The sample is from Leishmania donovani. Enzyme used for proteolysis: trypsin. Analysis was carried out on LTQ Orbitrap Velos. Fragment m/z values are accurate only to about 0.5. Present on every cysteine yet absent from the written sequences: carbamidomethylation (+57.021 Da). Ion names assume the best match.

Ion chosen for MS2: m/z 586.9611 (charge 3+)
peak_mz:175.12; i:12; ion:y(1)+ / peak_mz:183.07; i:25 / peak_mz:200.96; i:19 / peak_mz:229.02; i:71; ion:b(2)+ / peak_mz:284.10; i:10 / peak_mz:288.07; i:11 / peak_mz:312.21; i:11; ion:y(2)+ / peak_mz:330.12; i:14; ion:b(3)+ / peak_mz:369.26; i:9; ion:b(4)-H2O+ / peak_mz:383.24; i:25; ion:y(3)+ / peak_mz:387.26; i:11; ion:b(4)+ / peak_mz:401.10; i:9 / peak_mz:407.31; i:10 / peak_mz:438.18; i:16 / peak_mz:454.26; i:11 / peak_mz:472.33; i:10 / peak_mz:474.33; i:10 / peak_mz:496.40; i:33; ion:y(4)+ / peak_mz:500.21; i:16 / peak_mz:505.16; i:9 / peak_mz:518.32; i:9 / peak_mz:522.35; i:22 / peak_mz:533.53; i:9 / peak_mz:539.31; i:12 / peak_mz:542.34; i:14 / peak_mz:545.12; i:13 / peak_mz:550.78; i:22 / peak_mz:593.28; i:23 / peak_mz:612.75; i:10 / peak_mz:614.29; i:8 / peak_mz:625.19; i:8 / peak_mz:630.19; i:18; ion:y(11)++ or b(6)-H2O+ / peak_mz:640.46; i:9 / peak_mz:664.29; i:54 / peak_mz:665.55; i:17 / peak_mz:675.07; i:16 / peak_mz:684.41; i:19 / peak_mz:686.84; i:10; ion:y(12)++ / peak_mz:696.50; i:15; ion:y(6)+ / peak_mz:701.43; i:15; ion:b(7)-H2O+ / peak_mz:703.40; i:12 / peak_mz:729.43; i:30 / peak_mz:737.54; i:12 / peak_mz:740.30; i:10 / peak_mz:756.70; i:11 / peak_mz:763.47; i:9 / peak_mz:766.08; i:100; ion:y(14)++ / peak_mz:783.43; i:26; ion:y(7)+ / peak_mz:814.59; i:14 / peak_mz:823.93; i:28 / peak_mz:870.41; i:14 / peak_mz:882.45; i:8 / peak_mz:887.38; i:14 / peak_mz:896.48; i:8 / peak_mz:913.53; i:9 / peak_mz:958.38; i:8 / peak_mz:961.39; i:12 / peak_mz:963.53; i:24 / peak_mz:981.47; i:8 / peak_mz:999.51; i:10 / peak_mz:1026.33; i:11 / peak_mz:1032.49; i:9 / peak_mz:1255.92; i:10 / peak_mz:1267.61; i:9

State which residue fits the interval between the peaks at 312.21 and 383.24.
The step is 71.03; alanine (A) has residue mass 71.04 and matches it.

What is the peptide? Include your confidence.
* LDTGNFAWASEAIAHR 99%

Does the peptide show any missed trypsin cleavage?
No missed sites.

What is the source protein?
40S ribosomal protein S8 (CGC21_16660, A0A3Q8ID68), residues 60 to 75; number of other genes with the same peptide: 1.